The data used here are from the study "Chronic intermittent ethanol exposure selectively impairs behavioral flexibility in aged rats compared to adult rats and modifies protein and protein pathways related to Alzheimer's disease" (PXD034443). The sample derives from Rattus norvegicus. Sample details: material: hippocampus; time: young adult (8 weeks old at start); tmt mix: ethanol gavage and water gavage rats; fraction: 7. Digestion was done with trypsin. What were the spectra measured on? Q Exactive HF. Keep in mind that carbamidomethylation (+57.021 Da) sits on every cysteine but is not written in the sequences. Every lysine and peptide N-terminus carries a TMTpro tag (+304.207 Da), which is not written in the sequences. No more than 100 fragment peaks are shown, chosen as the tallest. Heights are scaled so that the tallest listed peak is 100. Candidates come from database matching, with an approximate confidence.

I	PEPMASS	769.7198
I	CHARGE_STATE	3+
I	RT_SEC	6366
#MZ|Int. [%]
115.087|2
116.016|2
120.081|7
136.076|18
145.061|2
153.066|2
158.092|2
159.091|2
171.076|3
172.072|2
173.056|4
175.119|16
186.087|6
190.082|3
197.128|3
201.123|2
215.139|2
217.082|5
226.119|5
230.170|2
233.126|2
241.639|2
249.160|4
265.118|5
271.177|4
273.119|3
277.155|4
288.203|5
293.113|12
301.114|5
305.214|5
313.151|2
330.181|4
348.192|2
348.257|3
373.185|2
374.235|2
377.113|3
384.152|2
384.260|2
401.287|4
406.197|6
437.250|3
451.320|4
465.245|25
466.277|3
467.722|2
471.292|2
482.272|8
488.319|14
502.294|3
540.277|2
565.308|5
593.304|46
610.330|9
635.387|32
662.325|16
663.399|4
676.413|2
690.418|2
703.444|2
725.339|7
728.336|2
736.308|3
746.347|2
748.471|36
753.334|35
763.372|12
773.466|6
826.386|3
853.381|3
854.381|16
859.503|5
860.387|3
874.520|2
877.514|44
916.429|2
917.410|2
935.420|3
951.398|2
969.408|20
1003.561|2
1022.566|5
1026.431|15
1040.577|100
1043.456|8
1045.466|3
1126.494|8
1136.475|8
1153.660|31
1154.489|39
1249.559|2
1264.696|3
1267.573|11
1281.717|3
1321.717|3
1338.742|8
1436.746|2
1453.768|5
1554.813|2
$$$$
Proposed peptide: CQCTDGQIYEIFSLIR [very strong, 99%]
Modified residues: only the fixed ones
Molecular formula: C94[13C]7H160N24[15N]2O31S2
Intensity explained: 81%
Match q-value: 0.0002
Protein's organism: Rattus norvegicus
Order not fixed by the main ion series: none
Labelled peaks: {"y1+": 175.12, "y2+": 288.20, "y3+": 401.29, "y4+": 488.32, "y5+": 635.39, "y6+": 748.47, "y7+": 877.51, "y8+": 1040.58, "y9+": 1153.66, "y10+": 1281.72, "y11+": 1338.74, "y12+": 1453.77, "y13+": 1554.81, "b1+": 465.25, "b2+": 593.30, "b3+": 753.33, "b4+": 854.38, "b5+": 969.41, "b6+": 1026.43, "b7+": 1154.49, "b8+": 1267.57, "y1-NH3+": 158.09, "y2-NH3+": 271.18, "y3-NH3+": 384.26, "y4-NH3+": 471.29, "y7-H2O+": 859.50, "y8-H2O+": 1022.57, "y10-NH3+": 1264.70, "y11-NH3+": 1321.72, "y12-NH3+": 1436.75, "b3-NH3+": 736.31, "b5-H2O+": 951.40, "b7-H2O+": 1136.48, "b8-H2O+": 1249.56, "a1+": 437.25, "a2+": 565.31, "a3+": 725.34, "a4+": 826.39, "a7+": 1126.49, "int(DG-CO)": 145.06, "int(DG)": 173.06, "int(GQ)": 186.09, "int(SL)": 201.12, "int(TD)": 217.08, "int(IY-CO)": 249.16, "int(YE-CO)": 265.12, "int(IY)": 277.16, "int(YE)": 293.11, "int(DGQ)": 301.11, "int(IFS-H2O)": 330.18, "int(IFS)": 348.19, "int(CTD)": 377.11, "int(IYE)": 406.20, "imm(F)": 120.08, "imm(Y)": 136.08, "tag ion": 305.21}